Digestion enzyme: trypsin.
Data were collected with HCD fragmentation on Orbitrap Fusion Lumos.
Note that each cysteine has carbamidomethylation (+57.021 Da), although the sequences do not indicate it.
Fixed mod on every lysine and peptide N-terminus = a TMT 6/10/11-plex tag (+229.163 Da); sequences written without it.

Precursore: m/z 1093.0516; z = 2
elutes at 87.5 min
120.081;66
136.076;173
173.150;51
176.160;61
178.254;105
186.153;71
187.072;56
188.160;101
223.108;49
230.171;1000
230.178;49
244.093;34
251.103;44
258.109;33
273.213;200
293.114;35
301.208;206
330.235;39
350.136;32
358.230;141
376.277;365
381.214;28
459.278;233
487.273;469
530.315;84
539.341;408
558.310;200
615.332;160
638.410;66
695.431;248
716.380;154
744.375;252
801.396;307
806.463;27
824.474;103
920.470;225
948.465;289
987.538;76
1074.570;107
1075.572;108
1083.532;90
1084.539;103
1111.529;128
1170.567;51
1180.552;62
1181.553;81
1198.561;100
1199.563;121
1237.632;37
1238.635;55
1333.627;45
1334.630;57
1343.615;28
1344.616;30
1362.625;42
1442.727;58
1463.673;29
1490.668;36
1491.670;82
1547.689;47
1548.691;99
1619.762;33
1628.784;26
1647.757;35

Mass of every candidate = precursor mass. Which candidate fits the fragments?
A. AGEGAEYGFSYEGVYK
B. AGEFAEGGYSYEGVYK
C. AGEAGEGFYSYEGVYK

Choice C (AGEAGEGFYSYEGVYK).

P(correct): 0.99
Assigned peaks:
| m/z | ion |
|---|---|
| 230.171 | whole tag |
| 487.273 | b3 |
| 539.341 | y2 |
| 376.277 | y1 |
| 801.396 | b7 |
| 948.465 | b8 |
| 744.375 | b6 |
| 695.431 | y4 |
| 459.278 | a3 |
| 920.470 | a8 |
| 301.208 | b1 |
| 558.310 | b4 |
| 273.213 | a1 |
| 136.076 | Y immonium |
| 615.332 | b5 |
| 716.380 | a6 |
| 358.230 | b2 |
| 1111.529 | b9 |
| 1199.563 | b10 iso1 |
| 1075.572 | y7 iso1 |
| 1074.570 | y7 |
| 1084.539 | precursor-NH3^2 |
| 824.474 | y5 |
| 1198.561 | b10 |
| 1083.532 | a9 |
| 530.315 | a4 |
| 1181.553 | b10-H2O iso1 |
| 987.538 | y6 |
| 120.081 | F immonium |
| 638.410 | y3 |
| 1180.552 | b10-H2O |
| 187.072 | GE internal |
| 1238.635 | y8 iso1 |
| 1170.567 | a10 |
| 223.108 | YS-CO internal |
| 1547.689 | b13 |
| 251.103 | YS internal |
| 330.235 | a2 |
| 1237.632 | y8 |
| 1490.668 | b12 |
| 293.114 | YE internal |
| 244.093 | GEG internal |
| 258.109 | GEA internal |
| 350.136 | YEG internal |
| 1344.616 | b11-H2O iso1 |
| 1343.615 | b11-H2O |
| 806.463 | y5-H2O |